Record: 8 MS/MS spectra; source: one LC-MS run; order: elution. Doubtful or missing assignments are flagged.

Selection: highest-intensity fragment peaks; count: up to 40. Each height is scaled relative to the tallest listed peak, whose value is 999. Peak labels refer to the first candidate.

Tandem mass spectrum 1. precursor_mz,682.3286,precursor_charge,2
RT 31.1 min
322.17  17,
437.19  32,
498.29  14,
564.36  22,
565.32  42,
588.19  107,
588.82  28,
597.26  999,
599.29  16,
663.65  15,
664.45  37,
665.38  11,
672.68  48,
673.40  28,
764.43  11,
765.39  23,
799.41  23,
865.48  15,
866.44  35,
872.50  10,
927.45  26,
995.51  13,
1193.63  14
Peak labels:
  597.26 y(10)^2
  588.19 y(10)-18^2
  565.32 y(4)
  866.44 y(7)
  437.19 y(3)
  673.40 precursor-18^2
  927.45 b(9)
  799.41 b(8)
  765.39 y(6)
  322.17 y(2)
  599.29 b(6)
  498.29 b(5)
Proposed sequence: GIPTETSIQN(deam)M(ox)R - very strong, 98%
Modifications: deamidation on N10 and oxidation on M11 | Monoisotopic mass: 1362.6449 Da | Mass error: -1.7 ppm | Stretches of unproven order: G1-I2, P3-E5, S7-I8, M11-R12

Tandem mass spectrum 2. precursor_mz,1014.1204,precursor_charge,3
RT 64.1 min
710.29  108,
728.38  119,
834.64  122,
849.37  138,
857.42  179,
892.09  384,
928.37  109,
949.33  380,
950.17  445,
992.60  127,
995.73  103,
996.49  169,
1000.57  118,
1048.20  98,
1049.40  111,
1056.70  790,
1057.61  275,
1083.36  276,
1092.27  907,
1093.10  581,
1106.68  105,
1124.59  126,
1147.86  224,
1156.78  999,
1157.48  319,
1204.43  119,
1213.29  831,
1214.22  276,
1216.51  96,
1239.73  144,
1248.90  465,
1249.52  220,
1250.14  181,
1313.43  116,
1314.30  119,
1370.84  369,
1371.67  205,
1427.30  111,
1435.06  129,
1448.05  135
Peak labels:
  1156.78 y(20)^2
  1092.27 y(19)^2
  1213.29 y(21)^2
  1056.70 y(18)^2
  1248.90 y(22)^2
  892.09 y(15)^2
  949.33 y(16)^2
  1370.84 y(24)^2
  857.42 b(8)
  1239.73 y(22)-18^2 or b(12)-18
  849.37 y(7)
  1435.06 y(25)^2
  1124.59 b(11)-18
  834.64 y(14)^2
  728.38 b(7)
  1313.43 y(23)^2
  1049.40 y(9)
  928.37 b(9)
  710.29 b(7)-18
  1106.68 y(10)
Proposed sequence: GLEDEALEATLDDREM(ox)EGSIDDEETIK with an M+1 precursor - strong, 90%
Modifications: oxidation on M16 | Monoisotopic mass: 3038.3398 Da | Stretches of unproven order: G1-L2, T10-L11, R14-E17, S19-I20, D21-K27

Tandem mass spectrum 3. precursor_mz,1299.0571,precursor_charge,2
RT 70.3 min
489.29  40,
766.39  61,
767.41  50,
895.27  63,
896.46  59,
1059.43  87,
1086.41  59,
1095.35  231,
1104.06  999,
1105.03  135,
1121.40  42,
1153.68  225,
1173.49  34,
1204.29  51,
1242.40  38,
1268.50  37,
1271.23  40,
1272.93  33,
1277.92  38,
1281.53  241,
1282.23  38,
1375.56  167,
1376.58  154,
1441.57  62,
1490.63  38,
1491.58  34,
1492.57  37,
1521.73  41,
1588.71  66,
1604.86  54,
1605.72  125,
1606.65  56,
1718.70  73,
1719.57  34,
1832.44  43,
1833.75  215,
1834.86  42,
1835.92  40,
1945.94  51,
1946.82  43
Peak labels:
  1104.06 y(18)^2
  1095.35 y(18)-18^2 or y(18)-17^2
  1153.68 y(19)^2
  1833.75 y(15)
  1376.58 y(11)
  1605.72 y(13)
  1059.43 y(8)
  1718.70 y(14)
  1588.71 y(13)-17
  896.46 y(7)
  1606.65 y(13) iso1
  767.41 y(6)
  1834.86 y(15) iso1
  1521.73 b(13)-17
  1719.57 y(14) iso1
Proposed sequence: QYVPYIDINDSDDYEFDN(deam)TNR - weak, 45%; QYVPYIDINDSDDYEFDNTN(deam)R - weak, 40%; QYVPYIDIN(deam)DSDDYEFDNTNR - very weak, 10%

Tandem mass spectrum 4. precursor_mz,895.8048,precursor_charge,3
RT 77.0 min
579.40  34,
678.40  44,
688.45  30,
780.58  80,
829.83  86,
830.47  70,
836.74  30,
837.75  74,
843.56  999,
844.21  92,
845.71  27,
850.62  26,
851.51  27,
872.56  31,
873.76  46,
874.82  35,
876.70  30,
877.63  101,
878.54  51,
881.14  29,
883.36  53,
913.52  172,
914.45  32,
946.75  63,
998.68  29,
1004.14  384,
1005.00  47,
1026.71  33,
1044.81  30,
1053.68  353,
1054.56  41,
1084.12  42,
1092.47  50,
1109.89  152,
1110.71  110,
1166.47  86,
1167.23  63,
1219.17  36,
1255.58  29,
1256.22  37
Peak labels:
  913.52 y(8)
  877.63 b(15)-18^2
  829.83 b(14)^2
  1026.71 y(9)
  914.45 y(8) iso1
  851.51 b(7)
Proposed sequence: DLYLFQAIHQQSDVIPENVDAIR with an M+1 precursor - very weak, 25%; another sequence or form - moderate, 75%

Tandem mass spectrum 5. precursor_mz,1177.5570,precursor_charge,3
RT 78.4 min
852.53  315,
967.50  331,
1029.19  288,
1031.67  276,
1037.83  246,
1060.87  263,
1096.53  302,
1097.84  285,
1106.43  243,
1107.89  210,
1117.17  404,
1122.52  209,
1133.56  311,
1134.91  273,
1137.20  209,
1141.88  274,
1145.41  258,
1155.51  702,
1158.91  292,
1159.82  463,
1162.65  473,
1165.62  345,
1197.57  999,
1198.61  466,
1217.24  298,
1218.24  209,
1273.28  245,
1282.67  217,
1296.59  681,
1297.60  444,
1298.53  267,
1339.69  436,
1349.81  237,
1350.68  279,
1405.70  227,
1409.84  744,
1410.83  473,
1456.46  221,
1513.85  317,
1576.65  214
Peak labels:
  1197.57 y(10)
  1409.84 y(12)
  1296.59 y(11)
  1410.83 y(12) iso1
  1198.61 y(10) iso1
  1159.82 b(11)
  1297.60 y(11) iso1
  1339.69 b(25)^2
  967.50 y(8)
  852.53 y(7)
  1096.53 y(9)
  1031.67 b(9)
  1060.87 b(20)^2
  1273.28 b(24)-18^2
  1405.70 b(13)
Proposed sequence: GYPVLKEEDGAM(ox)VGQ(deam)AEDTIIVTEDGYENLTR with an M+1 precursor - weak, 45%; GYPVLKEEDGAM(ox)VGQAEDTIIVTEDGYENLTR with an M+2 precursor - weak, 40%

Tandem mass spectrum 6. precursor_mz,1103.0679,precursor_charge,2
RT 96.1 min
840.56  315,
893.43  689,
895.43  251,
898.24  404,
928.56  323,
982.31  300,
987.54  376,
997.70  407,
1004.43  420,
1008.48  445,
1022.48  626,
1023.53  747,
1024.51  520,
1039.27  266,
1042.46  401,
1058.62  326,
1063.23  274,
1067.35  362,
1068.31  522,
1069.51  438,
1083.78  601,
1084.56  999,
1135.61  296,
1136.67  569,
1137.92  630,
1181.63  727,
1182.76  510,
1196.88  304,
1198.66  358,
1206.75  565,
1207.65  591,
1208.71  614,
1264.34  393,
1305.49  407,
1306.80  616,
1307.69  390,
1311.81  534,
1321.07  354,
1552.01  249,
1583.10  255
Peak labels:
  1181.63 b(12)
  893.43 y(9)
  1022.48 y(10)
  1206.75 y(12)
  1182.76 b(12) iso1
  997.70 b(10)
  1305.49 y(13)
  1135.61 y(11)
Proposed sequence: GVELEVGDVVAIEPFATDGTGK with an M+2 precursor - strong, 85%; another sequence or form - very weak, 15%
Modifications: none | Monoisotopic mass: 2202.1056 Da | Stretches of unproven order: G1-V9, P14-K22

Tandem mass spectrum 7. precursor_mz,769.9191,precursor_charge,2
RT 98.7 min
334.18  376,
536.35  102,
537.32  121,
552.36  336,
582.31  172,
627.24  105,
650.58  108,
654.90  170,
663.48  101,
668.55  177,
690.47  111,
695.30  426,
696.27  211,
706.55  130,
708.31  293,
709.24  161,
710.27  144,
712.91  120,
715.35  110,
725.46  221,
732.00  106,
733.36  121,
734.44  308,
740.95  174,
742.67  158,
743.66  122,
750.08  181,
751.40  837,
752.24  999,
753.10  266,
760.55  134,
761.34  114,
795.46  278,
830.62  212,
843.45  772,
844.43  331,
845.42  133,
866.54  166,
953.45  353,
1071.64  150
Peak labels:
  953.45 y(9)
  708.31 y(6)
  795.46 y(7)
  725.46 b(8)-18
  830.62 b(9)
  866.54 y(8)
  709.24 y(6) iso1
  760.55 precursor-18^2
  690.47 y(6)-18
  536.35 y(4)
Proposed sequence: SSVVLVSASGDTFIR with an M+1 precursor - moderate, 80%; another sequence or form - very weak, 20%

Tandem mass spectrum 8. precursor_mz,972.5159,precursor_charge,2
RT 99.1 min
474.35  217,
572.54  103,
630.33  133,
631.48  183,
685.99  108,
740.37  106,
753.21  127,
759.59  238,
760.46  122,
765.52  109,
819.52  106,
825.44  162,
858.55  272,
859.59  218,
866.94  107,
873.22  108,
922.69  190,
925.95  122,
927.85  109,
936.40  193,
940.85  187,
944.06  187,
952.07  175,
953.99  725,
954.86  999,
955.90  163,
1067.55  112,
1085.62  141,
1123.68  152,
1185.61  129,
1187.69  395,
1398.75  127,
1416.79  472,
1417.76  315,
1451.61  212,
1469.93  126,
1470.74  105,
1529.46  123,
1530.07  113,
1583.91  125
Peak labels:
  1416.79 y(13)
  1187.69 y(11)
  1417.76 y(13) iso1
  858.55 y(8)
  759.59 y(7)
  474.35 y(4)
  922.69 y(18)^2
  825.44 b(9)-18
  1085.62 b(11)
  630.33 y(6)
  1398.75 y(13)-18
  1469.93 b(15)
  760.46 y(7) iso1
  1067.55 b(11)-18
  765.52 y(14)^2
  873.22 y(17)^2
  1470.74 b(15) iso1
Proposed sequence: VVGGTIDNSELVEGVIVDK with an M+1 precursor - moderate, 65%; VVGGTIDN(deam)SELVEGVIVDK - very weak, 5%; another sequence or form - very weak, 30%

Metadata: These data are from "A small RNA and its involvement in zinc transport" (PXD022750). The origin of the sample is Haloferax volcanii. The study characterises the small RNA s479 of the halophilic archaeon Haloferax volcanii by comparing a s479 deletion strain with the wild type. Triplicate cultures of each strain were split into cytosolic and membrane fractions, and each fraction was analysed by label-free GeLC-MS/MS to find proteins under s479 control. Sample conditions: strain: H66; genotype: wild type; material: cells; extract: cytosolic fraction; medium: Hv-Ca medium with uracil; time: exponential phase (OD650 0.6-0.74). The digest was prepared with trypsin. Fragmentation was carried out by CID, with LTQ Orbitrap Velos as the instrument. The fragment scans are low resolution (about ±0.5 m/z).